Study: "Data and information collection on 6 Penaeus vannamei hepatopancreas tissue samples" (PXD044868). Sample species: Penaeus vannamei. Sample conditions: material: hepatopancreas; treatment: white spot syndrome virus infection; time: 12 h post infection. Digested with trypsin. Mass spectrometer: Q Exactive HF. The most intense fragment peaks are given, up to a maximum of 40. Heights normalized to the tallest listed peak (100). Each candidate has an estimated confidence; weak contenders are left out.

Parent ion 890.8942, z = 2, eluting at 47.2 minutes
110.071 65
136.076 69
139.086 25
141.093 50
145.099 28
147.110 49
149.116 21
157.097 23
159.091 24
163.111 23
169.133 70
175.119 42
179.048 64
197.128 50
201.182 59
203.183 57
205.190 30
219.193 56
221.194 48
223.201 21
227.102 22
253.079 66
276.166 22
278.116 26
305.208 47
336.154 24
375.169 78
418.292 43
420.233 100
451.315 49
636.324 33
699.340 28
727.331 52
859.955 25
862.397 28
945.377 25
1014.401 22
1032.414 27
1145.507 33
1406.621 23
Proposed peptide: [+304.2054]-DYSC[+57.0215]DSLFNPVC[+57.0215]
Confidence: confident
PTMs: an iTRAQ 8-plex tag on the N-terminus, carbamidomethylation on C4 and carbamidomethylation on C12
Calculated monoisotopic mass: 1779.7751 Da
Share of listed intensity explained: 28%
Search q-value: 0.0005
Source protein: C-type lectin (C7M84_007127, A0A3R7M7S8)
Position in protein: 329-340
Termini: one end was not made by the enzyme
Order not fixed by the main ion series: Y2-D5, F8-N9
Peak labels: 136.076 [imm(Y)], 179.048 [y1], 278.116 [y2], 375.169 [y3], 420.233 [b1], 945.377 [b5], 1014.401 [b6-H2O], 1032.414 [b6], 1145.507 [b7], 1406.621 [b9]